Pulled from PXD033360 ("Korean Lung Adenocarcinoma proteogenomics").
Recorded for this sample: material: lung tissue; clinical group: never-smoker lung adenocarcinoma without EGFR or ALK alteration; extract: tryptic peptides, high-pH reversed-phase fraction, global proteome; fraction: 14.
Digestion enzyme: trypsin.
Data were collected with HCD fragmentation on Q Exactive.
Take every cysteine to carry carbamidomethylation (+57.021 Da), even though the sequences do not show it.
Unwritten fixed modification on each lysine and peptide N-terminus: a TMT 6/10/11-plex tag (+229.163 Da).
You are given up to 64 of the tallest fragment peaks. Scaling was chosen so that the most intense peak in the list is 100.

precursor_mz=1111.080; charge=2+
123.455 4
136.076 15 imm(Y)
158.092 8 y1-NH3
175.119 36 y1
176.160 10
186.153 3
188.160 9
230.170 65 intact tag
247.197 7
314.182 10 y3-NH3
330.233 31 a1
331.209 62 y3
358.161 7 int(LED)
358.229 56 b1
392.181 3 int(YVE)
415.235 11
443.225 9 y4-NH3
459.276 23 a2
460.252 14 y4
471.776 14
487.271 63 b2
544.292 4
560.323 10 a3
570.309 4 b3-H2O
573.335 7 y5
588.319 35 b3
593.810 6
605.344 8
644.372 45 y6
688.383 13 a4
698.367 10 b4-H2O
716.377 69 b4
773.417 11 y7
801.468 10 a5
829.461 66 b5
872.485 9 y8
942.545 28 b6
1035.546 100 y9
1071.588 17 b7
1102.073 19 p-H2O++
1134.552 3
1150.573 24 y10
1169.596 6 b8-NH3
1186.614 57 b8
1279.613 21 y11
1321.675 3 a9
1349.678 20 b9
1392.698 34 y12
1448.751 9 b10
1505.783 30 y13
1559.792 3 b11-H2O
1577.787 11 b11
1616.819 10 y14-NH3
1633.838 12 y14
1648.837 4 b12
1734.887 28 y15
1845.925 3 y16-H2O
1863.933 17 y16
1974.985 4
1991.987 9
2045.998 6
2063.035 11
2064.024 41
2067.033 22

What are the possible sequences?
1) QETQLLEDYVEAIEGVR (99%)

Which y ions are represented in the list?
y1, y3, y4, y5, y6, y7, y8, y9, y10, y11, y12, y13, y14, y15 and y16.

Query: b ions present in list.
b1, b2, b3, b4, b5, b6, b7, b8, b9, b10, b11 and b12.